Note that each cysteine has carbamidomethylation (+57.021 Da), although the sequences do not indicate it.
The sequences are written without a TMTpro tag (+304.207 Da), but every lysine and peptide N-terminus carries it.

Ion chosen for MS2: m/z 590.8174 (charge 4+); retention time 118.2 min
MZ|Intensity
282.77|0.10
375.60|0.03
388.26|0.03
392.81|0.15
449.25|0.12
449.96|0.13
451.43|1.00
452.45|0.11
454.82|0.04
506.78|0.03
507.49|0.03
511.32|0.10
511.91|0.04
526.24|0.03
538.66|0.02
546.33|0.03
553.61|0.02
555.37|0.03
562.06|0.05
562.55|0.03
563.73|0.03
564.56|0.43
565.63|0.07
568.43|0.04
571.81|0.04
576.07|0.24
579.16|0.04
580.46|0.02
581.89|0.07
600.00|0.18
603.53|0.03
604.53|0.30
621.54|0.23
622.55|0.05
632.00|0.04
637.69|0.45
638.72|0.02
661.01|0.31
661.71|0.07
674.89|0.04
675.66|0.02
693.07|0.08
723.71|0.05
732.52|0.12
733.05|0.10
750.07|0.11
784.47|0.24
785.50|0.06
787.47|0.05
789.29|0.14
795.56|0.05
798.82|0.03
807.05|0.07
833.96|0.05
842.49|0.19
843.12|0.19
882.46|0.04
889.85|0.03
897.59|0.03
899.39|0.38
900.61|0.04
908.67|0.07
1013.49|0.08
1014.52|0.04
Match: DGSGYIDENELDALLK (0.99)
Modified residues: only the fixed ones; Formula: C91[13C]14H168N20[15N]4O36; Monoisotopic mass: 2359.2404 Da; Error: +0.0 ppm; Matched intensity: 49%; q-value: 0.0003; Protein: Calretinin (Calb2, Q08331); Residues: 210-225; Organism: Mus musculus; Neutral mass: 2359.240 Da; Residues whose order the peaks leave open: D1-G4, D7-E10, L11-D12
Assigned peaks: y2++ or b3++ = 282.77; b5++ = 392.81; y1 = 451.43; y1 isotope = 452.45; y2 = 564.56; y2 isotope = 565.63; b4-H2O = 603.53; b4 = 621.54; b4 isotope = 622.55; b10++ = 693.07; y10++ = 732.52; b5 = 784.47; b5 isotope = 785.50; y11++ = 789.29; b12++ = 807.05; b13++ = 842.49; b6 = 897.59; y13++ or b14++ = 899.39

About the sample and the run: The sample under study is from Mus musculus. The protease used was trypsin. These are CID spectra acquired on Orbitrap Eclipse. Fragment m/z values are accurate only to about 0.5.